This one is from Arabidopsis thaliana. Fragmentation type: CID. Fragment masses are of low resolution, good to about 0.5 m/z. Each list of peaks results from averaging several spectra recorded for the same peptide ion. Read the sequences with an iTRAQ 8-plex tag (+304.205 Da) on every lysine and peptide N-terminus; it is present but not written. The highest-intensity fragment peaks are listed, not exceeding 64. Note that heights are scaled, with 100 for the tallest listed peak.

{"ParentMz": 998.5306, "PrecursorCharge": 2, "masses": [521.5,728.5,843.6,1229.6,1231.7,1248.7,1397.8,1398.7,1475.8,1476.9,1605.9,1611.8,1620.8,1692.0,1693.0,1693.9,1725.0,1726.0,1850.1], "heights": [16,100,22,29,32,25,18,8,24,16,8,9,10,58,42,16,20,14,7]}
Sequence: SELDQYLDETLLPR
Probability correct: 90%
Molecular formula: C81[13C]7H142N21[15N]O30; Monoisotopic mass: 1995.0467 Da; Bonds covered: 6 of 13; Protein match: Zinc finger BED domain-containing protein DAYSLEEPER (HAT, Q9M2N5); Organism: Arabidopsis thaliana; Order not fixed by the main ion series: S1-E2, L3-L7, T10-L11, P13-R14
Assigned peaks:
| m/z | ion |
|---|---|
| 521.5 | b2 |
| 728.5 | y6 |
| 843.6 | y7 |
| 1229.6 | y10-H2O |
| 1397.8 | b9 |
| 1398.7 | b9 M+1 |
| 1475.8 | y12 |
| 1476.9 | y12 M+1 |
| 1611.8 | b11 |
| 1725.0 | b12 |
| 1726.0 | b12 M+1 |